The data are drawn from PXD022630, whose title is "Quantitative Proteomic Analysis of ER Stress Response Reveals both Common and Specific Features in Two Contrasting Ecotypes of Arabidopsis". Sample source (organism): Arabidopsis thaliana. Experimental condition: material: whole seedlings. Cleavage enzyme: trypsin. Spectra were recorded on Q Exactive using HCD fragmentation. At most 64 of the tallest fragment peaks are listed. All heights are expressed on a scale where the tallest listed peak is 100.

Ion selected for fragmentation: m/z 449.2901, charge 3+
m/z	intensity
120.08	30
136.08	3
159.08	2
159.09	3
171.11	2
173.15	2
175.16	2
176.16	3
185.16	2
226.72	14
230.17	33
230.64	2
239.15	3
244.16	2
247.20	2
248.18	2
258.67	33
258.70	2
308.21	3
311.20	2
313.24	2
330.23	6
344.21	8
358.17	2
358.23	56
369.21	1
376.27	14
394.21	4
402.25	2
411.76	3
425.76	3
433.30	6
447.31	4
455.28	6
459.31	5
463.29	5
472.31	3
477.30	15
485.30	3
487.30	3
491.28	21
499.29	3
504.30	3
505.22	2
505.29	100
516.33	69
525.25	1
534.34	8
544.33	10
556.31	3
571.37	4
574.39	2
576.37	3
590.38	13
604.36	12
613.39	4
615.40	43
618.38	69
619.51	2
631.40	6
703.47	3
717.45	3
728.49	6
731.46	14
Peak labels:
mz,ion
505.29,b2
618.38,b3
516.33,y3
358.23,b1
615.40,y4
230.17,cleaved tag
258.67,y3 2+
120.08,imm F
477.30,a2
731.46,b4
376.27,y1
590.38,a3
728.49,y5
330.23,a1
459.31,y2
703.47,a4
308.21,y4 2+
Shortlist: {"[TMT6plex]-QFLIVGT[Dehydrated]K[TMT6plex]": "probable"}
Calculated mass: 1344.8535 Da; Precursor mass error: -3.7 ppm; Bond coverage: 7 of 7; Taxon: Arabidopsis thaliana; Residues whose order the peaks leave open: none